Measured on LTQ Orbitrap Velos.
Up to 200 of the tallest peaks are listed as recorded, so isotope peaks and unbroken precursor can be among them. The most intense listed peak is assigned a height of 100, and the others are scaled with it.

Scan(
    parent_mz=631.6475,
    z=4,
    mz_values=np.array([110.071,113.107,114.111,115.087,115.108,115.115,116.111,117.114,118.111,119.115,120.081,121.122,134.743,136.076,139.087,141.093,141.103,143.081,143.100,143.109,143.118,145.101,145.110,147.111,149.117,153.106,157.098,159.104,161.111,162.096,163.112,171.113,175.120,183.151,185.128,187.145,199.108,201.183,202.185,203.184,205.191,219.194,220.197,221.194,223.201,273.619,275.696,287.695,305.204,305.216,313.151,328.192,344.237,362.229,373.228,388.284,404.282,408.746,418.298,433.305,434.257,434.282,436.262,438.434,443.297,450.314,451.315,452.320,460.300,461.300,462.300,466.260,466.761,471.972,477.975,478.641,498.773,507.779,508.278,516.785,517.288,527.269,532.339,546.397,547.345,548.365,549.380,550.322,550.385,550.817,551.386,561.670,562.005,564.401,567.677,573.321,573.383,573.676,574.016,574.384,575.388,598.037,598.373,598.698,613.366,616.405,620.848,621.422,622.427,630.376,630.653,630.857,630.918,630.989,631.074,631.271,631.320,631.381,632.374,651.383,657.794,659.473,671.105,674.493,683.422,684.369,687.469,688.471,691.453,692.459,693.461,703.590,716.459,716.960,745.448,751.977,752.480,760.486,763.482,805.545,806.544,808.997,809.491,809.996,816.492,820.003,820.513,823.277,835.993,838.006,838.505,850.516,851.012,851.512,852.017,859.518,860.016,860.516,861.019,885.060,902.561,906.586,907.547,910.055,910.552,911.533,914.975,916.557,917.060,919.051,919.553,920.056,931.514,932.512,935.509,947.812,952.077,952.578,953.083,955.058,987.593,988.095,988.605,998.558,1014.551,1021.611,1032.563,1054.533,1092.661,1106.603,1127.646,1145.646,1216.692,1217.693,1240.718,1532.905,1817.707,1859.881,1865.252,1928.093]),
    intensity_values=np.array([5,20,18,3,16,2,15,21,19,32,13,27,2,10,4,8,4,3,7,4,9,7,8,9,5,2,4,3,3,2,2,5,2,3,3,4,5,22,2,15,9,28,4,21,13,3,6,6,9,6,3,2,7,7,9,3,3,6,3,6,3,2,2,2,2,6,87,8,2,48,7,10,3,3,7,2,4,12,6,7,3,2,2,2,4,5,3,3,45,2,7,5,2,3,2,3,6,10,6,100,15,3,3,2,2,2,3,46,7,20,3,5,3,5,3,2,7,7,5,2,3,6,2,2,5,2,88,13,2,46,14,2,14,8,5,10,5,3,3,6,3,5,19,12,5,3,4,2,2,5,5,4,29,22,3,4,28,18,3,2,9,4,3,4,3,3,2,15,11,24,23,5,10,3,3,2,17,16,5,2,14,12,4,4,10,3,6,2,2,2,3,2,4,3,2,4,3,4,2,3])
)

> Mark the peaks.
451.32 -> y1, 550.39 -> y2, 275.70 -> y2++, 621.42 -> y3, 692.46 -> y4, 805.55 -> y5, 906.59 -> y6, 1021.61 -> y7, 1092.66 -> y8, 820.00 -> y10++, 919.05 -> y12++, 362.23 -> b1, 461.30 -> b2, 574.38 -> b3, 687.47 -> b4, 716.46 -> b8++, 751.98 -> b9++, 809.49 -> b10++, 860.02 -> b11++, 916.56 -> b12++, 952.08 -> b13++, 987.59 -> b14++, 851.01 -> b11-H2O++, 907.55 -> b12-H2O++, 433.31 -> a2, 659.47 -> a4, 115.09 -> internal AA-CO, 143.08 -> internal AA, 143.12 -> internal AV-CO, 171.11 -> internal AV, 185.13 -> internal IA, 199.11 -> internal PT, 313.15 -> internal PTN, 547.35 -> internal NK[+304.2054], 745.45 -> internal PTNK[+304.2054], 816.49 -> internal PTNK[+304.2054]A, 931.51 -> internal PTNK[+304.2054]AD, 305.22 -> intact tag, 113.11 -> reporter ion, 114.11 -> reporter ion, 115.11 -> reporter ion, 115.12 -> reporter ion, 116.11 -> reporter ion, 117.11 -> reporter ion, 118.11 -> reporter ion, 119.12 -> reporter ion, 121.12 -> reporter ion, 452.32 -> y1 13C, 462.30 -> b2 13C, 551.39 -> y2 13C, 575.39 -> b3 13C, 622.43 -> y3 13C, 688.47 -> b4 13C, 693.46 -> y4 13C, 716.96 -> b8++ 13C, 752.48 -> b9++ 13C, 806.54 -> y5 13C, 810.00 -> b10++ 13C, 820.51 -> y10++ 13C, 851.51 -> b11-H2O++ 13C, 852.02 -> b11-H2O++ 13C2, 860.52 -> b11++ 13C, 861.02 -> b11++ 13C2, 917.06 -> b12++ 13C, 919.55 -> y12++ 13C, 920.06 -> y12++ 13C2, 932.51 -> internal PTNK[+304.2054]AD 13C, 952.58 -> b13++ 13C, 953.08 -> b13++ 13C2, 988.10 -> b14++ 13C, 988.61 -> b14++ 13C2

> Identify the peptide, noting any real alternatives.
* [+304.2054]-GVLLPTNK[+304.2054]ADTIAAVK[+304.2054] (0.99)

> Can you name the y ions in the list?
y1, y2, y3, y4, y5, y6, y7, y8, y10 and y12.

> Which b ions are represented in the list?
b1, b2, b3, b4, b8, b9, b10, b11, b12, b13 and b14.